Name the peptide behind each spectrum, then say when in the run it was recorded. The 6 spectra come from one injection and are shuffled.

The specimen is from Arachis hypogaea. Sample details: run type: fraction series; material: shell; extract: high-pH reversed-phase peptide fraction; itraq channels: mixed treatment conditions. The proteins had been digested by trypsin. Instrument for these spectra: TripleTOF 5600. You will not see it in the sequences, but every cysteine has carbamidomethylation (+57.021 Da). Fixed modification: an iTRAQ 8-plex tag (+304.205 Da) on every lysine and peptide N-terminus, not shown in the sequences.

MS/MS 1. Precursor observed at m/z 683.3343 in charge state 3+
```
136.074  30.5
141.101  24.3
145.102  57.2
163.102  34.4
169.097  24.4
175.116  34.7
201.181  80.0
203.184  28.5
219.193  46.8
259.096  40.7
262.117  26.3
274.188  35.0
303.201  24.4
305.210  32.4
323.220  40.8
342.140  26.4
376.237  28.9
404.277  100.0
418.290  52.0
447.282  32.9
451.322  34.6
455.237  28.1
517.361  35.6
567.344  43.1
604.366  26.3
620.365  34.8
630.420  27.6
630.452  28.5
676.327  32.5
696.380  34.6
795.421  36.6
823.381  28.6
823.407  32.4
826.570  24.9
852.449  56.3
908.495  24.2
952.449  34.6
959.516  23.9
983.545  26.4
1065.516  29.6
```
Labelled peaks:
  136.074 Imm-Y
  175.116 y1
  274.188 y2
  305.210 tag ion
  404.277 b1
  567.344 b2
  676.327 y6
  696.380 b3
  823.407 y7
  852.449 b5-H2O
  952.449 y8
  983.545 b6
  1065.516 y9
Matches:
1) VYESSLLEFSADEVR (99%)
Eluted at 40.0 min

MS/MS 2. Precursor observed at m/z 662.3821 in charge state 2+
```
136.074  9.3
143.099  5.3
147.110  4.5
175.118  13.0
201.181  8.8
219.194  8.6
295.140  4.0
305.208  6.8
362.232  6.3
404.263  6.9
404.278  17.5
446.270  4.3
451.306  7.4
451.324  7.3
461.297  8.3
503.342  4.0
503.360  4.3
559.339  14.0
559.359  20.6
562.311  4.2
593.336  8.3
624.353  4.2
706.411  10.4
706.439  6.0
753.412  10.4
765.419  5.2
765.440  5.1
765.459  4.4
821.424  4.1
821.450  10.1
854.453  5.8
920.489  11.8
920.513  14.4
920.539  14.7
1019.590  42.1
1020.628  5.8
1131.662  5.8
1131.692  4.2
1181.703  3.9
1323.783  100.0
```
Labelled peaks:
  175.118 y1
  305.208 tag ion
  404.278 b1
  446.270 y4
  503.342 b2
  559.359 y5
  765.440 b4
  821.450 y7
  920.513 y8
  1131.662 b8-H2O
  1323.783 p
Matches:
1) VVFDLSLAR (99%)
Probably co-isolated: GVYETPGGTILFTAVR (3+, m/z 662.35): b2 461.297, y5 593.336, b3 624.353, y6 706.411, b4 753.412, b5 854.453, y8 920.539
Eluted at 36.7 min

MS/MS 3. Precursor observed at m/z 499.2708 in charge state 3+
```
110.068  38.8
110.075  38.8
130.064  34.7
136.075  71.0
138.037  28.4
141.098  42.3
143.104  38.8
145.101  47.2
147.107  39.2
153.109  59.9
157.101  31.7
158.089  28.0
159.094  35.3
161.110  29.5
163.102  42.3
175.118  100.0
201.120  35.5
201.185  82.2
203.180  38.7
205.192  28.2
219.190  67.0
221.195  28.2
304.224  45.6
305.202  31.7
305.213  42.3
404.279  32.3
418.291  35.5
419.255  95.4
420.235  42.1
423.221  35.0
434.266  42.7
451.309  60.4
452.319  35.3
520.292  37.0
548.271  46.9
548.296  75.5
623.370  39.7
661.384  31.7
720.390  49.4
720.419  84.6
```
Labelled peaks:
  158.089 y1-NH3
  175.118 y1
  305.213 tag ion
  419.255 b1
  423.221 y3
  520.292 a2
  548.296 b2
  623.370 y5
  661.384 b3
  720.390 y6
Matches:
1) NEIDPSLTFR (99%)
Eluted at 21.8 min

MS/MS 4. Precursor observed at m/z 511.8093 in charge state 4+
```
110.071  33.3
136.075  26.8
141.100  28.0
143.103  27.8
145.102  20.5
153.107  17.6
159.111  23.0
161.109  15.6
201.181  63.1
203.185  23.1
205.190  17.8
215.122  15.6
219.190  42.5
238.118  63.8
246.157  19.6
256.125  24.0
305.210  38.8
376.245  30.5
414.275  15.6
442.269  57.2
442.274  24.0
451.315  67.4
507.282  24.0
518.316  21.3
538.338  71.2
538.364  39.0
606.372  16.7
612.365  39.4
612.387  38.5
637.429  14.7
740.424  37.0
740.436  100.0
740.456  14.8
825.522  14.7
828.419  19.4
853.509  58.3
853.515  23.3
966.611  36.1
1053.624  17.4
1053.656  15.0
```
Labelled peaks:
  110.071 Imm-H
  238.118 int(SPA-H2O)
  256.125 int(SPA)
  305.210 tag ion
  414.275 a1
  442.269 b1
  451.315 y1
  518.316 b7-H2O++
  538.338 y2
  612.387 b3
  637.429 y3
  740.436 b4
  825.522 a5
  853.515 b5
  966.611 b6
  1053.624 b7
Matches:
1) HAVQLLSPASVVSK (99%)
Eluted at 20.4 min

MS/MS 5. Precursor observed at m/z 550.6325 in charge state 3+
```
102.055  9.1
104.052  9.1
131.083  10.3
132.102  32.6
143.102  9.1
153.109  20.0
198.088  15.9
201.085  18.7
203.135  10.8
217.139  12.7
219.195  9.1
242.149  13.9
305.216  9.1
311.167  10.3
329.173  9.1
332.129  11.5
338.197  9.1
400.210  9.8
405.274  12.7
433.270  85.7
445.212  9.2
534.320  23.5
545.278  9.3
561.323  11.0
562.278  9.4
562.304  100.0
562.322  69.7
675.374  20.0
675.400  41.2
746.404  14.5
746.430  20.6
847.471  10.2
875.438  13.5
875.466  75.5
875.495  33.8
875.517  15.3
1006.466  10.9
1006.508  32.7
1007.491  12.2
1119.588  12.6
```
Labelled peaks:
  102.055 Imm-E
  104.052 Imm-M
  132.102 y1
  201.085 int(AE)
  203.135 y2
  242.149 int(LQ)
  332.129 int(AEM)
  400.210 y4-H2O
  405.274 a1
  433.270 b1
  445.212 int(LAEM)
  534.320 a2
  545.278 b2-NH3
  562.322 b2
  675.400 b3
  746.430 b4
  847.471 a5
  875.466 b5
  1006.508 b6
  1119.588 b7
Matches:
1) QELAEMILQSAL (99%)
Eluted at 60.5 min

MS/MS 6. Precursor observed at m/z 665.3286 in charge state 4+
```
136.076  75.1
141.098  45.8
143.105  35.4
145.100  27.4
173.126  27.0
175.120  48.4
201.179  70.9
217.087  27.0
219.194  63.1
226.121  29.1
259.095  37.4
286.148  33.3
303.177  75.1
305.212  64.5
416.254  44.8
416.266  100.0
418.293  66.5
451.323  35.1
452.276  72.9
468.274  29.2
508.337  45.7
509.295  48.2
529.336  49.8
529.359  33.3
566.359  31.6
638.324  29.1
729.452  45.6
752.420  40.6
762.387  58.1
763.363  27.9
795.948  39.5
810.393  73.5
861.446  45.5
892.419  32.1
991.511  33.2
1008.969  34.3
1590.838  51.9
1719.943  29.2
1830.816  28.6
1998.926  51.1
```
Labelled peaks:
  175.120 y1
  259.095 int(EE)
  286.148 y3-NH3
  303.177 y3
  305.212 tag ion
  416.266 y4
  452.276 b1
  509.295 b2
  529.336 y5
  638.324 b3
  729.452 y7
  752.420 y14++
  795.948 y15++
  810.393 b5
  1008.969 b16++
  1590.838 y15
  1719.943 y16
  1830.816 b14
  1998.926 b16-H2O
Matches:
1) FGEGDEESMSRPFGVSLLIAGR (99%)
Eluted at 43.8 min